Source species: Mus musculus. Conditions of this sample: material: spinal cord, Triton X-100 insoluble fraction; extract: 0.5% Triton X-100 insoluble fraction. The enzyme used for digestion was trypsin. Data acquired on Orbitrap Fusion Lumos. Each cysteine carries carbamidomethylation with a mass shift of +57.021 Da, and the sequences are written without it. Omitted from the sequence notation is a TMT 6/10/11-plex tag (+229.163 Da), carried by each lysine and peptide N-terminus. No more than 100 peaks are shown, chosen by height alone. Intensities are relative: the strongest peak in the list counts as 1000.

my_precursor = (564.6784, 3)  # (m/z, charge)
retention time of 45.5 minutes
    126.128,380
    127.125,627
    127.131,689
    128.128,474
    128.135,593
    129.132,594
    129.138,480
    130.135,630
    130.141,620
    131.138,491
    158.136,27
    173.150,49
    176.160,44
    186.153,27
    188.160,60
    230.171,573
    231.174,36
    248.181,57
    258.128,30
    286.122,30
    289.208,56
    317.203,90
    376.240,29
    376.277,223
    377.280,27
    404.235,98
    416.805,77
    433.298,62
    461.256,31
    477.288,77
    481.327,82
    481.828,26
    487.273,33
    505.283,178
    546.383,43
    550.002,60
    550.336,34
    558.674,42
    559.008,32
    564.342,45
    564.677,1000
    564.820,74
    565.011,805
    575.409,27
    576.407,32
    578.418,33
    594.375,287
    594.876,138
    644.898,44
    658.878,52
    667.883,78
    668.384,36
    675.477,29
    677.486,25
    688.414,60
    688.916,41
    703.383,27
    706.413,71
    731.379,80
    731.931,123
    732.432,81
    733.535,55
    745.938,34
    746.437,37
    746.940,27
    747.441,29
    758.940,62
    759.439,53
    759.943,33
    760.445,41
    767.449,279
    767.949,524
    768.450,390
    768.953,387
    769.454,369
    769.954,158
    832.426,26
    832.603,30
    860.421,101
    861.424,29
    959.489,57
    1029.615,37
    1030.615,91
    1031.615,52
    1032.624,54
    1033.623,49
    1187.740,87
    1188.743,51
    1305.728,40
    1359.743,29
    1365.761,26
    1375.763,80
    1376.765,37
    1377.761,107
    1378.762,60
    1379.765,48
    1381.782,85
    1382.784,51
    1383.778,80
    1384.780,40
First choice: SSTPEEVKK
P(correct): 99%
Close rivals: none close
Elemental formula: C66[13C]12H133N14[15N]3O23; Monoisotopic mass: 1691.0074 Da; Precursor mass error: +3.5 ppm; Matched intensity: 69%; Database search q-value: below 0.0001; Protein's organism: Mus musculus; Residues the ladder does not order: P4-E5
Matched peaks: y1 at 376.28; y2 at 733.54; y3 at 832.60; y3(2+) at 416.81; y4(2+) at 481.33; y6 at 1187.74; y6(2+) at 594.38; y7(2+) at 644.90; y8(2+) at 688.41; b1 at 317.20; b2 at 404.24; b3 at 505.28; b5 at 731.38; b6 at 860.42; b7 at 959.49; b8(2+) at 658.88; b3-H2O at 487.27; a1 at 289.21; a2 at 376.24; a3 at 477.29; a5 at 703.38; a6 at 832.43; precursor-H2O(3+) at 558.67; precursor(3+) at 564.68; intact tag at 230.17; reporter at 126.13; reporter at 127.13; reporter at 127.13; reporter at 128.13; reporter at 128.14; reporter at 129.13; reporter at 129.14; reporter at 130.14; reporter at 130.14; reporter at 131.14; intact tag iso1 at 231.17; y1 iso1 at 377.28; y4(2+) iso1 at 481.83; precursor-H2O(3+) iso1 at 559.01; precursor(3+) iso1 at 565.01; y6(2+) iso1 at 594.88; y8(2+) iso1 at 688.92; b6 iso1 at 861.42; y6 iso1 at 1188.74